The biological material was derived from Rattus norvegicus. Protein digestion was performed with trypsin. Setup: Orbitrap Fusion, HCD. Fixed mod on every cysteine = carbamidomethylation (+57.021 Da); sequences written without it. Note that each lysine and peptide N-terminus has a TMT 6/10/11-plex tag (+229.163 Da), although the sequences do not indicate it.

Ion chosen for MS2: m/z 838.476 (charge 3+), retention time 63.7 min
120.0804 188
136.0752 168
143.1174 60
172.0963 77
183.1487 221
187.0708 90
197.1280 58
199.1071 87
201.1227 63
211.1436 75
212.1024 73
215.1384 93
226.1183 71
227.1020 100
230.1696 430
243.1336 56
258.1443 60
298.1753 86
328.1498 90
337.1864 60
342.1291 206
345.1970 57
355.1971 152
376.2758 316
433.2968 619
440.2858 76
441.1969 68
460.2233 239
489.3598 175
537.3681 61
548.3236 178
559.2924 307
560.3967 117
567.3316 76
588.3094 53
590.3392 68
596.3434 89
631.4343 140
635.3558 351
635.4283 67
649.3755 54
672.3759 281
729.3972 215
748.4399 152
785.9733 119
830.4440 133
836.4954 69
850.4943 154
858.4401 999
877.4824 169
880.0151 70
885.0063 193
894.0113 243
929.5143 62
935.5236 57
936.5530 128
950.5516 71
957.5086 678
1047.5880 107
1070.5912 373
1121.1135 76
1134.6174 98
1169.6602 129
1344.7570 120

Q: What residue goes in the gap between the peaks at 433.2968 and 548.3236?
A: The match is aspartate (D): gap 115.0268, residue mass 115.0269.

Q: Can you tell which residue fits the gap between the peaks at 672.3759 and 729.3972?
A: Delta = 57.0213; match: glycine (G) (residue mass 57.0215).

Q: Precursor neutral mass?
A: Evaluating 3 × (m/z − 1.00728) gives 2512.406 Da.

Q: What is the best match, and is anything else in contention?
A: DDVIGEVLVPLSGIELSDGK
Estimated confidence: 0.99
Not ruled out: none

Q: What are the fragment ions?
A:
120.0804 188 ?
136.0752 168 ?
143.1174 60 ?
172.0963 77 ?
183.1487 221 int PL-CO
187.0708 90 int GE
197.1280 58 int VP
199.1071 87 ?
201.1227 63 int LS
211.1436 75 int PL
212.1024 73 ?
215.1384 93 int IE-CO
226.1183 71 ?
227.1020 100 ?
230.1696 430 whole tag
243.1336 56 int IE
258.1443 60 int LSG
298.1753 86 int PLS
328.1498 90 ?
337.1864 60 ?
342.1291 206 ?
345.1970 57 b1
355.1971 152 int PLSG
376.2758 316 y1
433.2968 619 y2
440.2858 76 ?
441.1969 68 ?
460.2233 239 b2
489.3598 175 ?
537.3681 61 ?
548.3236 178 y3
559.2924 307 b3
560.3967 117 ?
567.3316 76 ?
588.3094 53 ?
590.3392 68 ?
596.3434 89 ?
631.4343 140 ?
635.3558 351 y4
635.4283 67 ?
649.3755 54 ?
672.3759 281 b4
729.3972 215 b5
748.4399 152 y5
785.9733 119 ?
830.4440 133 a6
836.4954 69 ?
850.4943 154 ?
858.4401 999 b6
877.4824 169 y6
880.0151 70 ?
885.0063 193 ?
894.0113 243 ?
929.5143 62 a7
935.5236 57 ?
936.5530 128 ?
950.5516 71 ?
957.5086 678 b7
1047.5880 107 y8
1070.5912 373 b8
1121.1135 76 ?
1134.6174 98 y9
1169.6602 129 b9
1344.7570 120 y11

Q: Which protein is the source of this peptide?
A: Synaptotagmin-4 (Syt4, P50232), residues 251 to 270.

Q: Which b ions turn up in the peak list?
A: b1, b2, b3, b4, b5, b6, b7, b8 and b9.